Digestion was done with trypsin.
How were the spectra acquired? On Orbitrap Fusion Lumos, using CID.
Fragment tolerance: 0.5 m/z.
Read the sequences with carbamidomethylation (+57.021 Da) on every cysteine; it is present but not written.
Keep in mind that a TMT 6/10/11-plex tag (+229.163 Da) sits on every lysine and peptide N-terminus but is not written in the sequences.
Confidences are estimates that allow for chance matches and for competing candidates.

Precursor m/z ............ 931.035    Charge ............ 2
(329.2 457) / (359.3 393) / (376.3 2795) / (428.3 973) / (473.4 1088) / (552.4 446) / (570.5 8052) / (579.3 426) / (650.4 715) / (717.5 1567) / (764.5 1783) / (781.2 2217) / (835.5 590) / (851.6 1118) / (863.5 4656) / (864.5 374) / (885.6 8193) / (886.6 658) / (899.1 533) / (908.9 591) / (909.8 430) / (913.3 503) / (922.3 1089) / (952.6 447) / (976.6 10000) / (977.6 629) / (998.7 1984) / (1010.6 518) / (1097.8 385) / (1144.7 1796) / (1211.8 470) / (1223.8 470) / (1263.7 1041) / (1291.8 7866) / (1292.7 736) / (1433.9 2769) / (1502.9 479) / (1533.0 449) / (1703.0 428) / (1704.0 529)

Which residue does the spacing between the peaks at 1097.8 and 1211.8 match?
Delta = 114.0; match: asparagine (N) (residue mass 114.0).

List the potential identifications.
EYGANVLPAFPPK
Posterior probability: 99%
Next best: -

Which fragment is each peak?
y1+ at 376.3, y2+ at 473.4, y3-H2O+ at 552.4, y3+ at 570.5, b3+ at 579.3, b4+ at 650.4, y4+ at 717.5, b5+ at 764.5, a6+ at 835.5, b6+ at 863.5, b6+ M+1 at 864.5, y6+ at 885.6, y6+ M+1 at 886.6, parent-H2O++ at 922.3, b7+ at 976.6, b7+ M+1 at 977.6, y7+ at 998.7, y8+ at 1097.8, b9+ at 1144.7, y9+ at 1211.8, a10+ at 1263.7, b10+ at 1291.8, b10+ M+1 at 1292.7, y12+ at 1502.9

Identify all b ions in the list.
b3, b4, b5, b6, b7, b9 and b10.

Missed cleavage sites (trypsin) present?
Zero missed sites.

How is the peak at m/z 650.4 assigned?
The signal at m/z 650.4 is annotated b4+: the first 4 residues (EYGA), charge 1+.

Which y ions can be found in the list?
y1, y2, y3, y4, y6, y7, y8, y9 and y12.